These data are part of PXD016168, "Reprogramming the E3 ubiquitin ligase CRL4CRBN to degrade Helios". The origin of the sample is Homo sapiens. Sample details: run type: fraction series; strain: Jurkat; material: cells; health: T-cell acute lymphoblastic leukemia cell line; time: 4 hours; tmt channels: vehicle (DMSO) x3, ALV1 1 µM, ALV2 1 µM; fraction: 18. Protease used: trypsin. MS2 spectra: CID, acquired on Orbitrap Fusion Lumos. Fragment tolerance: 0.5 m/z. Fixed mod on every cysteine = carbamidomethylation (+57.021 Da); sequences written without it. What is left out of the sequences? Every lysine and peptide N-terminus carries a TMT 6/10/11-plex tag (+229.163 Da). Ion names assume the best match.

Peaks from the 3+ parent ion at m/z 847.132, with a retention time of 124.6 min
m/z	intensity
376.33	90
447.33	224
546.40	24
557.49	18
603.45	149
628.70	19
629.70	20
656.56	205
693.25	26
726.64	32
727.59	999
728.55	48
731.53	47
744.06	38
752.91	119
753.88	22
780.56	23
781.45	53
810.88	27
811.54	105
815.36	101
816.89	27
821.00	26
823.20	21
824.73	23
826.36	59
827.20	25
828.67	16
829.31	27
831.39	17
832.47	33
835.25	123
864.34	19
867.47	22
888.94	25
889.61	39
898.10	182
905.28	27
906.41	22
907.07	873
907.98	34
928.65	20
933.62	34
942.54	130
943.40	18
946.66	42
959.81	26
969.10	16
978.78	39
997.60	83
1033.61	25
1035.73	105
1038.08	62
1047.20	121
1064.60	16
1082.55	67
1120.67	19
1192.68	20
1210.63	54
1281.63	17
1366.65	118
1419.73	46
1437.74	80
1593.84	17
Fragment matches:
b5	727.59
y18²⁺	907.07
y2	447.33
b4	656.56
y18-H2O²⁺	898.10
y4	603.45
y19²⁺	942.54
b21²⁺	1047.20
y14²⁺	752.91
b9	1035.73
y1	376.33
b20²⁺	997.60
b22²⁺	1082.55
b21-H2O²⁺	1038.08
y15²⁺	781.45
b5 isotope	728.55
y5	731.53
b13	1419.73
y8	946.66
b8	978.78
y7	889.61
y14-H2O²⁺	744.06
y19-H2O²⁺	933.62
y6	832.47
y9	1033.61
y3	546.40
b6	824.73
y10	1120.67
b3	557.49
b15	1593.84
Top candidate: LTLVAPPGGPN(+0.98)GDSSGGTQGVAK, probability 0.90
PTMs: deamidation on N11; Chemical formula: C104[13C]8H185N27[15N]2O37; Share of listed intensity explained: 76%; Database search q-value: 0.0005; From protein: Ubinuclein-1 (UBN1, Q9NPG3); Residues: 964-986